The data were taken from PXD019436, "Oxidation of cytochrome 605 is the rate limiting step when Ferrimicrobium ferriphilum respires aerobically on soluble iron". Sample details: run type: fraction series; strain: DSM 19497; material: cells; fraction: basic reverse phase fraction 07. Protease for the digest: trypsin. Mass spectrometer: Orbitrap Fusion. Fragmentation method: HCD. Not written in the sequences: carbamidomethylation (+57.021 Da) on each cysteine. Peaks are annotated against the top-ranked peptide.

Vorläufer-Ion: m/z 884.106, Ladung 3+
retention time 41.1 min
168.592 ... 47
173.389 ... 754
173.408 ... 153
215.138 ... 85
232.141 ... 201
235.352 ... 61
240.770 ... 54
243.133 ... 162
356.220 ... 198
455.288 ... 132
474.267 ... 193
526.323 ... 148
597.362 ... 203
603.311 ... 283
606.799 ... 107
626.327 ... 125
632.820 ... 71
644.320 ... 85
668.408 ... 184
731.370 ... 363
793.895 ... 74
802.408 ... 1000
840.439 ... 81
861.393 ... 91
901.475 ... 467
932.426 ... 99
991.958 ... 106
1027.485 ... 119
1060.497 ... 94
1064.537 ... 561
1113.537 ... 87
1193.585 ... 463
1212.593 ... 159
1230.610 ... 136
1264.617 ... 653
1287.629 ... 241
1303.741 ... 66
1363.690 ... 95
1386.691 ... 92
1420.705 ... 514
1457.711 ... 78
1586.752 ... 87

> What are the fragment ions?
* 232.141 = y2 +GR
* 474.267 = y4 +EL
* 603.311 = y5 +E
* 731.370 = y6 +Q
* 802.408 = y7 +A
* 901.475 = y8 +V
* 1064.537 = y9 +Y
* 1193.585 = y10 +E
* 1264.617 = y11 +A
* 632.820 = y11(2+)
* 1363.690 = y12 +V
* 1420.705 = y13 +G
* 991.958 = y19(2+)
* 1027.485 = y20(2+) +A
* 243.133 = b2 +EI
* 356.220 = b3 +L
* 455.288 = b4 +V
* 526.323 = b5 +A
* 597.362 = b6 +A
* 668.408 = b7 +A
* 840.439 = b9 +GD
* 1230.610 = b13
* 1287.629 = b14 +G
* 1386.691 = b15 +V
* 1457.711 = b16 +A
* 1586.752 = b17 +E
* 1113.537 = b12-H2O
* 1212.593 = b13-H2O
* 215.138 = a2

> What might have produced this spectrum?
EILVAAAGDGM[Oxidation]SVGVAEYVAQEELGR 95%

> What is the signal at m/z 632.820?
m/z 632.820 = y11(2+); the last 11 residues (AEYVAQEELGR), charge 2+.